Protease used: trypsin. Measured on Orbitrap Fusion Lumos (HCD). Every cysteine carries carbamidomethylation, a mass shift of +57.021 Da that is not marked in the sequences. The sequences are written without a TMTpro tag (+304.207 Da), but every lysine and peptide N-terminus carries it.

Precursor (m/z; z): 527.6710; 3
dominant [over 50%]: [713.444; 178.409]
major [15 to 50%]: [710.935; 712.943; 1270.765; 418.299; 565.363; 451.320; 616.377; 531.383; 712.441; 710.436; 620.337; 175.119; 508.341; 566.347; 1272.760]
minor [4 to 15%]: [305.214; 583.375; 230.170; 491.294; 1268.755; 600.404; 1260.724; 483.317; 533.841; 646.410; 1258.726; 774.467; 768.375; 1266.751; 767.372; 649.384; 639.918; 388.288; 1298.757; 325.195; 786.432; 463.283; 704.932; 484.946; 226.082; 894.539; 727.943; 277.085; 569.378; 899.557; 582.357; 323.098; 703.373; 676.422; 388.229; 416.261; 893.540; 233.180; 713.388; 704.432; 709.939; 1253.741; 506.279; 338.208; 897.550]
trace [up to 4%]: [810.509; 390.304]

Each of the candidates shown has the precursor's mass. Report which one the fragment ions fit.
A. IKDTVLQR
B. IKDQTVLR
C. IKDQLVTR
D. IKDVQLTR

It is A, IKDTVLQR. Matched ions (b and y): 9 for A, 5 for B, 5 for C and 5 for D.

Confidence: secure, 99%
Annotated peaks: y(1) +R 175.119, y(3) +LQ 416.261, y(5) +TV 616.377, y(7)²⁺ +KD 582.357, b(1) +I 418.299, b(3)²⁺ +KD 483.317, b(4)²⁺ +T 533.841, b(5)²⁺ +V 583.375, b(6)²⁺ +L 639.918, y(6)-H2O 713.388, a(1) 390.304, intact tag 305.214